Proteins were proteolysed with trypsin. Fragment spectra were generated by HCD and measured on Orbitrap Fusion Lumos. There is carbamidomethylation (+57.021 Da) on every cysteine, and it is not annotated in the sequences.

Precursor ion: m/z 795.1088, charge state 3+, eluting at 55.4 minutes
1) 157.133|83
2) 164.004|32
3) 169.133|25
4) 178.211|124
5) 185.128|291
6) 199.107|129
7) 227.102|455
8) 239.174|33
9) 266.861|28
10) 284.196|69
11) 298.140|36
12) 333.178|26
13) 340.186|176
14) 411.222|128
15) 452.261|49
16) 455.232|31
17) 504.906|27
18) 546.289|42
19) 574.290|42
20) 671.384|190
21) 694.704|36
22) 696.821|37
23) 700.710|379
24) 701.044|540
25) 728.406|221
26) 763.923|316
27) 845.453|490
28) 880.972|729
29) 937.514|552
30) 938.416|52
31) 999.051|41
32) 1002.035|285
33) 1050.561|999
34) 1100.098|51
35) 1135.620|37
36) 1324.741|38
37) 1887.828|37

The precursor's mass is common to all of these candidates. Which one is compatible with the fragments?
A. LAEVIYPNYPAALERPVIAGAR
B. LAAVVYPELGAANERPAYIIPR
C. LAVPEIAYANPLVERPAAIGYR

LAVPEIAYANPLVERPAAIGYR, listed as C. Counting the matched b and y ions gives 3 for A, 3 for B and 13 for C.

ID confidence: 99%
Labelled peaks:
- a2, 157.133
- b2, 185.128
- int(PE-CO), 199.107
- int(PE), 227.102
- b3, 284.196
- int(PEI), 340.186
- int(PEIA), 411.222
- y8++, 452.261
- y12++, 671.384
- y19+++, 700.710
- y19+++ iso1, 701.044
- y13++, 728.406
- y14++, 763.923
- y15++, 845.453
- y16++, 880.972
- y17++, 937.514
- y18++, 1002.035
- y19++, 1050.561
- y20++, 1100.098
- y21++, 1135.620
- y12-NH3, 1324.741